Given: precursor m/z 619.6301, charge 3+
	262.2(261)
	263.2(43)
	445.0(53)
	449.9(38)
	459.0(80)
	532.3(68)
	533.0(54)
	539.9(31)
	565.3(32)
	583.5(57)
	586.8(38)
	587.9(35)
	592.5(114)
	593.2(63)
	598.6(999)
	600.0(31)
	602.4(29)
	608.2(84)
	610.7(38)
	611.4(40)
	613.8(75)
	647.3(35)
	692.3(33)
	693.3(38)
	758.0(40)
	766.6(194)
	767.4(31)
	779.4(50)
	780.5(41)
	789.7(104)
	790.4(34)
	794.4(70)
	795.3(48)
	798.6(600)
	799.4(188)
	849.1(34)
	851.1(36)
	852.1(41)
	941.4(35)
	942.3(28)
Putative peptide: [+304.2071]-SSVNSHM[+15.9949]TQSTDSR, probability 99%
Theoretical neutral mass: 1855.8655 Da | Error: +1.6 ppm | Explained intensity: 34% | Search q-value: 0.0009 | Neutral mass: 1855.868 Da
Fragment assignments: b12^2 (798.6) | y2 (262.2) | b12-H2O^2 (789.7) | y7 (794.4) | b7^2 (532.3) | b5 (779.4) | y6 (693.3) | y8 (941.4) | b4 (692.3) | y5 (565.3) | y9^2 (539.9)

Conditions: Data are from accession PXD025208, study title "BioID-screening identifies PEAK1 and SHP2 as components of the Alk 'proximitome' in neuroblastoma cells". Sample from Homo sapiens. Conditions of this sample: strain: neuroblastoma cell line expressing inducible ALK-BirA*; material: cells; extract: streptavidin pull-down of biotinylated proteins. Protein digestion was performed with trypsin. Tandem mass spectra were obtained on Orbitrap Fusion Lumos by means of CID fragmentation. Low-resolution MS/MS; allow 0.5 m/z on fragment masses.